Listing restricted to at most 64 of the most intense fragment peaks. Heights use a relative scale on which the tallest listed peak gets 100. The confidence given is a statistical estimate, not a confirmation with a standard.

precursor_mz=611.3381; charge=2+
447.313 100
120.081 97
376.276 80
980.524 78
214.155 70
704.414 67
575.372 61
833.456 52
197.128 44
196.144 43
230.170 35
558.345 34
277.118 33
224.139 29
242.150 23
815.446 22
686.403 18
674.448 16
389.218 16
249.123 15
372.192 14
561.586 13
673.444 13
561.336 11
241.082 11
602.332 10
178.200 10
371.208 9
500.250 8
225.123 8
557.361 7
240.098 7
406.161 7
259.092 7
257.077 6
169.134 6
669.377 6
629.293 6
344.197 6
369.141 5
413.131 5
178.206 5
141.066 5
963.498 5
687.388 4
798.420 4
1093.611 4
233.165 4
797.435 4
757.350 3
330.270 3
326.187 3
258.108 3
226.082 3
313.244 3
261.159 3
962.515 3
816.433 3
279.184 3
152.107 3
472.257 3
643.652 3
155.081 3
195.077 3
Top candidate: QLFEEQAK(+229.16) 99%
Elemental formula: C52[13C]4H89N12[15N]O17 | Error: +1.0 ppm | Explained intensity: 81% | Bonds covered: 7 of 7 | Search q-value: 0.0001 | From protein: Lysine--tRNA ligase (Kars1, Q99MN1) | Organism: Mus musculus | Neutral mass: 1220.662 Da | Order not shown by the fragments: none
Annotation: {"y2": 447.313, "F immonium": 120.081, "y1": 376.276, "y6": 980.524, "a2": 214.155, "y4": 704.414, "y3": 575.372, "y5": 833.456, "tag ion": 230.170, "y3-NH3": 558.345, "internal FE": 277.118, "b2-H2O": 224.139, "b2": 242.150, "y5-H2O": 815.446, "y4-H2O": 686.403, "b3": 389.218, "internal FE-CO": 249.123, "b3-NH3": 372.192, "internal EE-H2O": 241.082, "parent-H2O^2+": 602.332, "b3-H2O": 371.208, "b4-H2O": 500.250, "b2-NH3": 225.123, "y3-H2O": 557.361, "internal EQ-H2O": 240.098, "internal FEE": 406.161, "internal EE": 259.092, "b5-H2O": 629.293, "y4-NH3^2+": 344.197, "y6-NH3": 963.498, "y4-NH3": 687.388, "y7": 1093.611, "internal LF-CO": 233.165, "b6-H2O": 757.350, "internal EQ": 258.108, "internal LF": 261.159, "y6-H2O": 962.515, "y5-NH3": 816.433}

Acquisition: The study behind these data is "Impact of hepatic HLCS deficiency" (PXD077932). The sample is from Mus musculus. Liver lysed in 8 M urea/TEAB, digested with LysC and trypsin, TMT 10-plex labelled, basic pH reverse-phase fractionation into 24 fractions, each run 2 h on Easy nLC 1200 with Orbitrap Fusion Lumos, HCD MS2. Recorded for this sample: run type: fraction series; material: liver; genotype: Hlcs floxed; time: 24 h fasted; tmt mix: eGFP-injected control and iCre-injected Hlcs liver knockout; fraction: 11. Proteins were proteolysed with trypsin. Peptides were fragmented with HCD and the spectra were recorded on Orbitrap Fusion Lumos.